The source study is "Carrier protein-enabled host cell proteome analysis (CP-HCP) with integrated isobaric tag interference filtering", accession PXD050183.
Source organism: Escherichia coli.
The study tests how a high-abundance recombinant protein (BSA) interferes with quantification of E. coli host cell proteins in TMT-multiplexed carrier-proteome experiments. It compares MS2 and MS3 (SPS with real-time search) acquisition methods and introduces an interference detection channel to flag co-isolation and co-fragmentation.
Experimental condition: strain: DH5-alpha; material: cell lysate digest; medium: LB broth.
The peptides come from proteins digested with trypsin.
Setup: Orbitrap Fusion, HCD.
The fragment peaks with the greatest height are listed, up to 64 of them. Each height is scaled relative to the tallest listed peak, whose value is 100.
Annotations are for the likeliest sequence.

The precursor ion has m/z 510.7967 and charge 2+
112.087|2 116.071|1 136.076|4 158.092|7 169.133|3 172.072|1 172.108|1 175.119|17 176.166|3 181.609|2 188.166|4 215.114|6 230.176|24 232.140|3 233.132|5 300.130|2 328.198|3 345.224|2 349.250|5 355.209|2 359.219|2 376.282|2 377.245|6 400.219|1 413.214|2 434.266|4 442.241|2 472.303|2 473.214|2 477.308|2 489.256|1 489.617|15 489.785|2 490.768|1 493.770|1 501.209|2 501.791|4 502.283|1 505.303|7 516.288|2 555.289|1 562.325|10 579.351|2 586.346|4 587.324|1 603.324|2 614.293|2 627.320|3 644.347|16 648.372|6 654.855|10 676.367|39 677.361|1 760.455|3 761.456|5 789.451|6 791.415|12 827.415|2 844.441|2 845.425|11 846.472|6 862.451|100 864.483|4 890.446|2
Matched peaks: y1+ +R (175.119); y2+ +G (232.140); y3+ +I (345.224); y5+ +GN (516.288); y6+ +A (587.324); y7+ +G (644.347); b1+ +(tmt)-F (377.245); b2+ +G (434.266); b3+ +A (505.303); b4+ +G (562.325); b5+ +N (676.367); b6+ +I (789.451); b7+ +G (846.472); y1-NH3+ (158.092); y2-NH3+ (215.114); y3-NH3+ (328.198); y4-NH3+ (442.241); y7-NH3+ (627.320); a1+ (349.250); a3+ (477.308); a5+ (648.372); a6+ (761.456); prec-H2O++ (501.791); prec-NH3++ (502.283); internal GAGN (300.130); immonium R-NH3 (112.087)
Assignment: (tmt)-FGAGNIGR
Probability correct: 99%
Modified residues: a TMT 6/10/11-plex tag on the N-terminus
Calculated mass: 1019.5715 Da
Taxon: Escherichia coli
Precursor neutral mass: 1019.579 Da
Residues the ladder does not order: none